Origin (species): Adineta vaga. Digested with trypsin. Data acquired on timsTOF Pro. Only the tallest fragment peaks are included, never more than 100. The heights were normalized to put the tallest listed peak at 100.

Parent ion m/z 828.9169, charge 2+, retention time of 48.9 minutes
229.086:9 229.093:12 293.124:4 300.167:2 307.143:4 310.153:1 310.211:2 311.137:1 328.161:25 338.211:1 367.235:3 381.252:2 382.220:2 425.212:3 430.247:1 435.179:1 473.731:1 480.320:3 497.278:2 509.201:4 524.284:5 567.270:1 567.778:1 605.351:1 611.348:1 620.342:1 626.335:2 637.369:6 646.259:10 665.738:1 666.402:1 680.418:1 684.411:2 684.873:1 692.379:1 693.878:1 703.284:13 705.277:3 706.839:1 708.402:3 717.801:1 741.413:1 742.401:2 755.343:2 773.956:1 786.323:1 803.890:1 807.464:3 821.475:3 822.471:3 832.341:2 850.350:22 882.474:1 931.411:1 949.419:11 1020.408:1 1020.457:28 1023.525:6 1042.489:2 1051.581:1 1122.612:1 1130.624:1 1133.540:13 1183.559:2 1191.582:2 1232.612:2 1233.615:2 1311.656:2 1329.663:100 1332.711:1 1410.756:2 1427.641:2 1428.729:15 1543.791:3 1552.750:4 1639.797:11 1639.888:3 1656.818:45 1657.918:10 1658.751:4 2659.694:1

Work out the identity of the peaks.
y2 = 307.143, y4 = 509.201, y5 = 646.259, y6 = 703.284, y7 = 850.350, y8 = 949.419, y9 = 1020.457, y10 = 1133.540, y10^2 = 567.270, y11 = 1232.612, y12 = 1329.663, y13 = 1428.729, b2 = 229.093, b3 = 328.161, b4 = 425.212, b5 = 524.284, b6 = 637.369, b7 = 708.402, b8 = 807.464, y7-H2O = 832.341, y8-H2O = 931.411, y12-H2O = 1311.656, b3-H2O = 310.153, b3-NH3 = 311.137, b6-NH3 = 620.342, a3 = 300.167, precursor = 1656.818, internal PVI = 310.211, internal PVIA = 381.252, internal PVIAV = 480.320, y11 13C = 1233.615

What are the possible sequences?
1. NNVPVIAVFGHSDC(+57.02)K, near certain

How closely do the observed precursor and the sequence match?
The error is +6.2 ppm relative to the theoretical m/z of 828.9118.

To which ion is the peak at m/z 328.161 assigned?
The m/z 328.161 peak is b3, meaning the first 3 residues (NNV), charge 1+.

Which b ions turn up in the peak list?
b2, b3, b4, b5, b6, b7 and b8.

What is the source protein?
Carbonic anhydrase (D4NWE5), residues 103 to 117; it is shared, with other genes numbering 1.